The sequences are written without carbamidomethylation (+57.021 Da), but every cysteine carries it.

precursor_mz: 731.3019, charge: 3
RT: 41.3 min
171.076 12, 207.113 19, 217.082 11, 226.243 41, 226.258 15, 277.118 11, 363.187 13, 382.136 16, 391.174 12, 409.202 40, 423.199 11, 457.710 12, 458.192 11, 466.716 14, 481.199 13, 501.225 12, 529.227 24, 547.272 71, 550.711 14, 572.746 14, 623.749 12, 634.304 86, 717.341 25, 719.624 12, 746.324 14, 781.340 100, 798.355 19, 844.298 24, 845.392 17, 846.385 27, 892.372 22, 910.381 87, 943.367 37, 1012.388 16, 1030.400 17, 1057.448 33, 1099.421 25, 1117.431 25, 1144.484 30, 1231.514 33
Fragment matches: y3 +SEK at 363.187 | y5 +PS at 547.272 | y6 +S at 634.304 | y7 +M(ox) at 781.340 | y7(2+) at 391.174 | y8 +E at 910.381 | y9 +F at 1057.448 | y9(2+) at 529.227 | y10 +S at 1144.484 | y10(2+) at 572.746 | y11 +S at 1231.514 | y14(2+) +HQV at 798.355 | b2 +ES at 217.082 | y7-CH4SO at 717.341 | y8-CH4SO at 846.385 | y8-H2O at 892.372 | b7-H2O at 844.298 | b8-H2O at 943.367 | b9-H2O at 1030.400 | b10-H2O at 1117.431 | internal FE at 277.118
Best hit: ESNS(ph)VHQVSSFEM(ox)SPSSEK, probability 0.90 / ES(ph)NSVHQVSSFEM(ox)SPSSEK, probability 0.05
Modifications: phosphorylation on S4 and oxidation on M13
Formula: C86H135N24O39PS
Theoretical neutral mass: 2190.8777 Da
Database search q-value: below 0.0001
Residues the ladder does not order: E1-S2, N3-V5, H6-V8, P15-S16, S17-K19

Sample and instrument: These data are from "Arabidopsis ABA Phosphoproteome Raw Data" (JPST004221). Species sampled: Arabidopsis thaliana. Sample details: strain: Col-0; genotype: wild type; material: shoot; treatment: abscisic acid (ABA); dose: 50 µM; time: 90 min; extract: phosphopeptide enrichment (HAMMOC). enzyme=trypsin. The peptide ions were fragmented by HCD; the mass spectrometer was Q Exactive.